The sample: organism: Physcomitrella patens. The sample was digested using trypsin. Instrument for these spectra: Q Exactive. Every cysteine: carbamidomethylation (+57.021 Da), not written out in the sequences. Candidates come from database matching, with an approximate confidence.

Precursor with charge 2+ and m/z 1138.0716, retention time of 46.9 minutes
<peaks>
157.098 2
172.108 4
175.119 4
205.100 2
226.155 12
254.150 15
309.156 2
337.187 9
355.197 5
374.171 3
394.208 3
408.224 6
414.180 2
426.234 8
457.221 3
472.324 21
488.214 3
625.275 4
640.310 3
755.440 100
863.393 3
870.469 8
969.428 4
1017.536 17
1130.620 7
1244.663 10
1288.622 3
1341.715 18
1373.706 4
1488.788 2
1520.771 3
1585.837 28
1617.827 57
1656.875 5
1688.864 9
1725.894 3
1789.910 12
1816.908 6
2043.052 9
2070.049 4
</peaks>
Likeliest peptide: TMPGVTAPFENIFDPADLLAR
Conf.: 99%
Chemical formula: C103H159N25O31S; Share of listed intensity explained: 71%; Bond coverage: 13 of 20; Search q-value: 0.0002; Measured neutral mass: 2274.129 Da
Ion assignments: 157.098 [internal-GV], 175.119 [y1], 205.100 [a2], 254.150 [internal-PGV], 355.197 [internal-PGVT], 374.171 [internal-PFE], 426.234 [internal-PGVTA], 472.324 [y4], 488.214 [internal-PFEN], 640.310 [b7-H2O], 755.440 [y7], 870.469 [y8], 1017.536 [y9], 1130.620 [y10], 1244.663 [y11], 1373.706 [y12], 1520.771 [y13], 1617.827 [y14], 1688.864 [y15], 1789.910 [y16], 2043.052 [y19]